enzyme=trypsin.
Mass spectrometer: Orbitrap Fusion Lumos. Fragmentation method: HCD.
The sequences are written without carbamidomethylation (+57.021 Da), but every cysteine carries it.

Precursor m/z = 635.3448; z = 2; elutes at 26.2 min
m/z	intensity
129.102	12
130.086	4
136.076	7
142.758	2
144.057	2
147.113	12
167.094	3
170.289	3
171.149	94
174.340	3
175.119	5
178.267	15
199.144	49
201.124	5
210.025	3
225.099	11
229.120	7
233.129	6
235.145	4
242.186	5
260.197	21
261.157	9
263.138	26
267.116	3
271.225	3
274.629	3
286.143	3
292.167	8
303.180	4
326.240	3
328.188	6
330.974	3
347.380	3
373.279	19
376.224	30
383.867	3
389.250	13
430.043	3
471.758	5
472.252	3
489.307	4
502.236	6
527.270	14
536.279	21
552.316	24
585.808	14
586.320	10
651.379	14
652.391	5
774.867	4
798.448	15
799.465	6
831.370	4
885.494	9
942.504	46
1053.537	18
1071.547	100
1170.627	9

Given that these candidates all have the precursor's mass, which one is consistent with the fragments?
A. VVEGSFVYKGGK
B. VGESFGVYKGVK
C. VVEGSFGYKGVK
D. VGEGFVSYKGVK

Answer A: VVEGSFVYKGGK. The b and y ion matches total 15 for A, 4 for B, 12 for C and 4 for D.

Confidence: 0.99
Labelled peaks: y1-H2O (129.102), y1-NH3 (130.086), immonium Y (136.076), y1 (147.113), a2 (171.149), b2 (199.144), internal-VE-CO (201.124), internal-VE (229.120), internal-VY-CO (235.145), y3 (261.157), internal-VY (263.138), internal-YK (292.167), b3 (328.188), y4 (389.250), y9++ (471.758), y10-H2O++ (527.270), y10++ (536.279), y5 (552.316), y11++ (585.808), y6 (651.379), y7 (798.448), y8 (885.494), y9 (942.504), y10-H2O (1053.537), y10 (1071.547), y11 (1170.627)